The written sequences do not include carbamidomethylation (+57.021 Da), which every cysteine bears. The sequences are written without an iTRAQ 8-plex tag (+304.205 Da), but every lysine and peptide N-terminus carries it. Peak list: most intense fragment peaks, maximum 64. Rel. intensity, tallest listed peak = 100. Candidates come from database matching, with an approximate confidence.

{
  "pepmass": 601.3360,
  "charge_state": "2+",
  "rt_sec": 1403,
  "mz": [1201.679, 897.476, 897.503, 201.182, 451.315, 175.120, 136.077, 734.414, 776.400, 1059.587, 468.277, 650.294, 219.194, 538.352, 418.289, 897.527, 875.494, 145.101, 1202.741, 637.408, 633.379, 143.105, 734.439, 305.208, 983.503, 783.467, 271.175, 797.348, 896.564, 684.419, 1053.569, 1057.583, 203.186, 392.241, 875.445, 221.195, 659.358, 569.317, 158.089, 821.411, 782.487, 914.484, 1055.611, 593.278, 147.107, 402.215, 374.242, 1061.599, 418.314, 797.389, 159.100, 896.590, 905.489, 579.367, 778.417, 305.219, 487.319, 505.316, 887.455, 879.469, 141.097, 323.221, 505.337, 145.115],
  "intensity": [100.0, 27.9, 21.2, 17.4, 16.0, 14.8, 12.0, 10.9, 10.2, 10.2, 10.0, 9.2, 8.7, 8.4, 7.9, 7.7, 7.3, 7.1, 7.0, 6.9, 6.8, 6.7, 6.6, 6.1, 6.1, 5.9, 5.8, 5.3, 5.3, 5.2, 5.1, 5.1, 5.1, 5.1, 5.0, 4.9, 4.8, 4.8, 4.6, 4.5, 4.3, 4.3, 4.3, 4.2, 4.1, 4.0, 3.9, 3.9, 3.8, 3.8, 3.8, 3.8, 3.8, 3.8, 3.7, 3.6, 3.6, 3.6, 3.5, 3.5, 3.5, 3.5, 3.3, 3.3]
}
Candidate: YTLTMLR
Confidence: almost certain
Monoisotopic mass: 1200.6843 Da; Precursor error: -22.4 ppm; Matched intensity: 37%; Backbone bonds with an ion: 5 of 6; Residues the ladder does not order: L3-T4
Peak annotations:
136.077 → Y immonium
158.089 → y1-NH3
175.120 → y1
271.175 → y2-NH3
305.208 → whole tag
402.215 → y3-NH3
468.277 → b1
569.317 → b2
633.379 → y5
734.414 → y6
783.467 → b4
914.484 → b5
1201.679 → parent

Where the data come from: Taxonomy: Arachis hypogaea. Sample details: run type: fraction series; material: shell; extract: high-pH reversed-phase peptide fraction; itraq channels: mixed treatment conditions. Proteolysis: trypsin. The peptides were measured on TripleTOF 5600.